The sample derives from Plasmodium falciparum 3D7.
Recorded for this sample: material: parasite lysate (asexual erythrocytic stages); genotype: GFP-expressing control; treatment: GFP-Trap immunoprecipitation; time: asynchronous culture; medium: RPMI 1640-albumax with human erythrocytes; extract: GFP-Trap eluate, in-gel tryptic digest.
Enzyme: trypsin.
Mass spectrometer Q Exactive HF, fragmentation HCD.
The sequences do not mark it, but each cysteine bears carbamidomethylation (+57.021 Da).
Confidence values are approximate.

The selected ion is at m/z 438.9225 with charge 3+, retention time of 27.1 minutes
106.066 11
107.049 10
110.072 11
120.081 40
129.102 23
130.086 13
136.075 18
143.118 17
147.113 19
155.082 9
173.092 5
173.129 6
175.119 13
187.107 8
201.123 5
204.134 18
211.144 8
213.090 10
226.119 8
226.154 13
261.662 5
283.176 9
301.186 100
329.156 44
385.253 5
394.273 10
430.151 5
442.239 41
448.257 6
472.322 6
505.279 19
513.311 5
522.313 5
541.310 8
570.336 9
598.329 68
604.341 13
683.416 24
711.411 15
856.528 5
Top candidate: RGDIVGIVGFPGK - high, 99%
PTMs: none; Formula: C60H99N17O16; Mass error: +0.1 ppm; Protein: Lysine--tRNA ligase (PF3D7_1350100, Q8IDJ8); Species: Plasmodium falciparum; Precursor neutral mass: 1313.746 Da
Interpreted peaks:
147.113,y1
204.134,y2
301.186,y3
448.257,y4
505.279,y5
604.341,y6
329.156,b3
442.239,b4
541.310,b5
598.329,b6
711.411,b7
129.102,y1-H2O
130.086,y1-NH3
187.107,y2-NH3
283.176,y3-H2O
513.311,a5
570.336,a6
683.416,a7
155.082,PG internal
120.081,F immonium